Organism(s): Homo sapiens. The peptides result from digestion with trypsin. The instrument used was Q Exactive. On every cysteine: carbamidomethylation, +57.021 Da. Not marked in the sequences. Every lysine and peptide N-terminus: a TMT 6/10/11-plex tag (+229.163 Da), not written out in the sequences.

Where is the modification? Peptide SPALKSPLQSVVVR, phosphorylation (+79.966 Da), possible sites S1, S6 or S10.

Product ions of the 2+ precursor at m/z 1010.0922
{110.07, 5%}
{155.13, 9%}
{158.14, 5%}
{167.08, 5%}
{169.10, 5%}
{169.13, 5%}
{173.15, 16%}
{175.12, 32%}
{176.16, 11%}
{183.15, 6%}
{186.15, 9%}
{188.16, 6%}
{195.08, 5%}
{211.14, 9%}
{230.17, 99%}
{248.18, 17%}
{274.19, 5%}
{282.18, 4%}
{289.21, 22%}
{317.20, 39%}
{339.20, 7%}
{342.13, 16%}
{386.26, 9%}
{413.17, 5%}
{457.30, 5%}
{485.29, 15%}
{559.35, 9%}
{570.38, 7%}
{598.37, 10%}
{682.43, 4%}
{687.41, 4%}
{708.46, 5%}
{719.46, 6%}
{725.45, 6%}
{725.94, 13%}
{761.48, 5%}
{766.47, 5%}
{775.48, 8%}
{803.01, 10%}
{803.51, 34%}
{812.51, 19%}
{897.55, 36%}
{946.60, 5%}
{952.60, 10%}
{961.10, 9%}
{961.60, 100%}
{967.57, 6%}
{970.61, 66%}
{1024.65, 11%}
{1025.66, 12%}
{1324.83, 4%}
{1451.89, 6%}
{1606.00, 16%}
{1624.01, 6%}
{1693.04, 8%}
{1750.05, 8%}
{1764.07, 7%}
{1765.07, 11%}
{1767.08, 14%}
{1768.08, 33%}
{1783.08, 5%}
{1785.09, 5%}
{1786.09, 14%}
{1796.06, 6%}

Localization to S6 is in line with y5 at 559.35, y6 at 687.41 and y8 at 897.55; localization to S10 is not. What is seen for b1 at 317.20, b3 at 485.29 and b4 at 598.37 fits S6 and does not fit S1. The modified residue is S6: SPALKS[+79.9663]PLQSVVVR.

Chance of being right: 0.99
Fragment ions: 230.17 is tag ion; 317.20 is b1; 897.55 is y8; 175.12 is y1; 289.21 is a1; 485.29 is b3; 1025.66 is b6-H3PO4 isotope; 1024.65 is b6-H3PO4; 598.37 is b4; 803.01 is y13-H3PO4 2+; 961.10 is p-H3PO4 2+; 559.35 is y5; 386.26 is a2; 339.20 is int. PLQ; 570.38 is a4; 725.45 is b10-H3PO4 2+; 457.30 is a3; 274.19 is y2; 282.18 is int. PAL; 687.41 is y6